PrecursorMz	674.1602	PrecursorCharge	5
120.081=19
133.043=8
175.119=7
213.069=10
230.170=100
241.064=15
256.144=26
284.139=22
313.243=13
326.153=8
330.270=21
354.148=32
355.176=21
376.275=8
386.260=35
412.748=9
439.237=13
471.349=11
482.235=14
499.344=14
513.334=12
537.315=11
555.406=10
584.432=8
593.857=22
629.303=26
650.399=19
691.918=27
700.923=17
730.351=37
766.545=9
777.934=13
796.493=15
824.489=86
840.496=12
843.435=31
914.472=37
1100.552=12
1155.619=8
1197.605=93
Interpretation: (tmt)-K(tmt)IEDELITFVC(cam)ETASATC(cam)PMVHK(tmt)
P(correct): 0.90
Mods: a TMT 6/10/11-plex tag on the N-terminus, a TMT 6/10/11-plex tag on K1, carbamidomethylation on C11, carbamidomethylation on C18 and a TMT 6/10/11-plex tag on K23
Formula: C139[13C]12H247N32[15N]3O44S3
Theoretical neutral mass: 3365.7642 Da
Precursor error: +0.1 ppm
Explained intensity: 28%
Bond coverage: 7 of 22
Protein match: Collagen alpha-1(XIV) chain (Col14a1, Q80X19)
Order taken from the database: K1-E5, F9-C18, P19-V21
Peaks accounted for: 120.081 [imm(F)]; 133.043 [imm(C(cam))]; 230.170 [intact tag]; 376.275 [y1]; 513.334 [y2]; 537.315 [b5^2]; 593.857 [b6^2]; 650.399 [b7^2]; 691.918 [b8-H2O^2]; 700.923 [b8^2]; 840.496 [y5]

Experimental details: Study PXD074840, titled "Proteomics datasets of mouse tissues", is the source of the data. Sample source (organism): Mus musculus. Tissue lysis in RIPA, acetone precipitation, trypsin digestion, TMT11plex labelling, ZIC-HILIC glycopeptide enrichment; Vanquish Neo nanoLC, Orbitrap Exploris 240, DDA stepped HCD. Recorded for this sample: strain: C57BL/6N; sex: male and female mixed in TMT set. Digestion was done with trypsin. Acquisition details: instrument Orbitrap Exploris 240, fragmentation HCD.